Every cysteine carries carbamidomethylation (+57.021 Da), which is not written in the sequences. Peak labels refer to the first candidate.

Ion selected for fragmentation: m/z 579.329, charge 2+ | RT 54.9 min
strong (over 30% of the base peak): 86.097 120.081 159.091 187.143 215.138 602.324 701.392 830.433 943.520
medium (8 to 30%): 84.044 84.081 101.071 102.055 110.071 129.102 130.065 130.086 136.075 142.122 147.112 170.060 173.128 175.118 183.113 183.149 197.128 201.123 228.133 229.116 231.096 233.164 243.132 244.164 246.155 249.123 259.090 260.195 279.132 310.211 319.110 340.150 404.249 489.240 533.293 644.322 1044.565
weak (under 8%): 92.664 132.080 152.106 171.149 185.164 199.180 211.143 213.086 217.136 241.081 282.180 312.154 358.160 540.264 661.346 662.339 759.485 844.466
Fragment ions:
175.118 y(1) +R
246.155 y(2) +A
489.240 y(4) +NE
602.324 y(5) +L
701.392 y(6) +V
830.433 y(7) +E
943.520 y(8) +L
1044.565 y(9) +T
215.138 b(2) +LT
197.128 b(2)-H2O
310.211 b(3)-H2O
187.143 a(2)
201.123 EV-CO internal
228.133 LN internal
229.116 EV internal
243.132 LE internal
84.044 E-H2O immonium
86.097 L/I immonium
102.055 E immonium
What it could be: {"LTLEVLNEAR": "99%"}
Mods: none
Formula: C50H88N14O17
Explained intensity: 51%
Backbone bonds with an ion: 8 of 9
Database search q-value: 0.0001
From protein: Protein-glutamine gamma-glutamyltransferase E (TGM3, Q08188)
Location: 597-606
Taxon: Homo sapiens

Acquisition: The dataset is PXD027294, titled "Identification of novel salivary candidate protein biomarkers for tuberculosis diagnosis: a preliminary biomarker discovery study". In terms of species, the sample is from Homo sapiens. Sample conditions: material: saliva. Proteins were digested with trypsin. Instrument and fragmentation method: Q Exactive, HCD.